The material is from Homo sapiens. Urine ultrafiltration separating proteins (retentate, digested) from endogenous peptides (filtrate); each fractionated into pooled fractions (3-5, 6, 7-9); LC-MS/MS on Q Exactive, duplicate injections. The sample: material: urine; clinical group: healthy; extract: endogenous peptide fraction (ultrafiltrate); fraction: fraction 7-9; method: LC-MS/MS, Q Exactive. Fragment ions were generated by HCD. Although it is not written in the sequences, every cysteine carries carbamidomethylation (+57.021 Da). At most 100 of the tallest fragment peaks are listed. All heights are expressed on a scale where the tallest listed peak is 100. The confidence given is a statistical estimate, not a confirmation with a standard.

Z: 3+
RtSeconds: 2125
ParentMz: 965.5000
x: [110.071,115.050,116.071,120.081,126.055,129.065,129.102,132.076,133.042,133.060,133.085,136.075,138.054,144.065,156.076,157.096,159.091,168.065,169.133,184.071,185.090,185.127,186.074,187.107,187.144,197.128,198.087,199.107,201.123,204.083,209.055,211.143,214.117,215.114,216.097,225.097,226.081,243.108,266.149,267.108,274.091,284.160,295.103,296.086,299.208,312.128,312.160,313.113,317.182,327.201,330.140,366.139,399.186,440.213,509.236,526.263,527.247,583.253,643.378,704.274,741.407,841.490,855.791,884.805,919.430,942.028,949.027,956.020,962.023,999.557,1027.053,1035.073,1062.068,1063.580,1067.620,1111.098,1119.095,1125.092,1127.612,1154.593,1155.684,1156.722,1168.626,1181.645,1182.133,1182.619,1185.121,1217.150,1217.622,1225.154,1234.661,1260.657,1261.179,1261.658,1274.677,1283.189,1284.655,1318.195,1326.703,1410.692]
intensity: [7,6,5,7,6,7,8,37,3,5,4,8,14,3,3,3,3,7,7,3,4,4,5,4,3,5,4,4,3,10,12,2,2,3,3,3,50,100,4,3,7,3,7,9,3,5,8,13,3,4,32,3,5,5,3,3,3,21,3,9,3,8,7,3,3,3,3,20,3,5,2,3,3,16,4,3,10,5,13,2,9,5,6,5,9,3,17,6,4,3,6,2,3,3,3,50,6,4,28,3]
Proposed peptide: NQSPVDQGATGASQGLLDRKEVLGGVIAGG (90%)
Modified residues: none | Elemental formula: C121H204N38O44 | Precursor error: -3.9 ppm | Matched intensity: 59% | Measured neutral mass: 2893.478 Da
Assignments: 115.050 = y2-H2O, 129.065 = int. GA, 129.102 = int. GV-CO, 133.060 = y2, 157.096 = int. GV, 169.133 = int. PV-CO, 185.090 = int. SP, 185.127 = int. IA, 197.128 = int. PV, 198.087 = int. QS-H2O, 214.117 = int. GGV, 215.114 = a2, 216.097 = int. QS, 225.097 = b2-H2O, 226.081 = b2-NH3, 243.108 = b2, 266.149 = int. SPV-H2O, 284.160 = int. SPV, 312.128 = b3-H2O, 313.113 = b3-NH3, 317.182 = y4, 327.201 = int. VLGG, 330.140 = b3, 399.186 = int. SPVD, 440.213 = int. PVDQ, 509.236 = b5-NH3, 526.263 = b5, 643.378 = y8, 841.490 = y17 2+, 855.791 = y27 3+, 884.805 = y28 3+, 949.027 = y20 2+, 999.557 = y21 2+, 1035.073 = y22 2+, 1063.580 = y23 2+, 1119.095 = y24-NH3 2+, 1127.612 = y24 2+, 1155.684 = y12, 1185.121 = y25 2+, 1234.661 = y26 2+, 1274.677 = y27-NH3 2+, 1283.189 = y27 2+, 1318.195 = y28-NH3 2+, 1326.703 = y28 2+